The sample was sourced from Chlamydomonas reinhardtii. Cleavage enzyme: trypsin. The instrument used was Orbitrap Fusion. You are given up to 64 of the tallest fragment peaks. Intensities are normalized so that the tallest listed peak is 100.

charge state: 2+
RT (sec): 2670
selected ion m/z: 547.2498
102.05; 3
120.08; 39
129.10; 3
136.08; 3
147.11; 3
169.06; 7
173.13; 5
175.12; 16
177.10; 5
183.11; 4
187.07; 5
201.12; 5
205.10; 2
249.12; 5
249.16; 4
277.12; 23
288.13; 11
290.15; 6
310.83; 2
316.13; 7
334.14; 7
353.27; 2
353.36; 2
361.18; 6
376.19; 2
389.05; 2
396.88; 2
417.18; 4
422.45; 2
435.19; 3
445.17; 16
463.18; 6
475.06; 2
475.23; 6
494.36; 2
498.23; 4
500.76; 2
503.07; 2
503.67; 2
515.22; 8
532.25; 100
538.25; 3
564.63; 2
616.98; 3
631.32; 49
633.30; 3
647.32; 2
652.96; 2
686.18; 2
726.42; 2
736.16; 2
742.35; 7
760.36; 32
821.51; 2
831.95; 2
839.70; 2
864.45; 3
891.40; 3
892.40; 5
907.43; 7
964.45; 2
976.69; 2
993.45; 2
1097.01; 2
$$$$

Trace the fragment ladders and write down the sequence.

At charge 2+, a precursor m/z of 547.2498 gives a neutral mass of 1092.485 Da.

Beginning at water plus a proton (19.018), read the y ions from the C-terminus:
y1 175.12: +156.10 = R
y2 290.15: +115.03 = D
y3 361.18: +71.03 = A
y4 475.23: +114.05 = N
y5 532.25: +57.02 = G
y6 631.32: +99.07 = V
y7 760.36: +129.04 = E
y8 907.43: +147.07 = F
y9 964.45: +57.02 = G
The whole peptide (MH+) lies 129.04 above the last y ion, matching E

b fragments, read from the N-terminus, starting with one proton (1.007):
b(n) 187.07: +186.06 = a gap that fits W, or A + D, or E + G (order open)
b(n) 334.14: +147.07 = F
b(n) 463.18: +129.04 = E

The spectrum matches EGFEVGNADR, whose calculated mass is 1092.484 Da.

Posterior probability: 0.99
Assignments: {"102.05": "a1", "120.08": "Imm-F", "169.06": "b2-18", "175.12": "y1", "177.10": "int(GF-28)", "187.07": "b2", "205.10": "int(GF)", "249.12": "int(FE-28)", "277.12": "int(FE)", "290.15": "y2", "316.13": "b3-18", "334.14": "b3", "361.18": "y3", "376.19": "int(FEV)", "435.19": "a4", "445.17": "b4-18", "463.18": "b4", "475.23": "y4", "515.22": "y5-17", "532.25": "y5", "538.25": "prec-18^2+", "631.32": "y6", "742.35": "y7-18", "760.36": "y7", "907.43": "y8", "964.45": "y9"}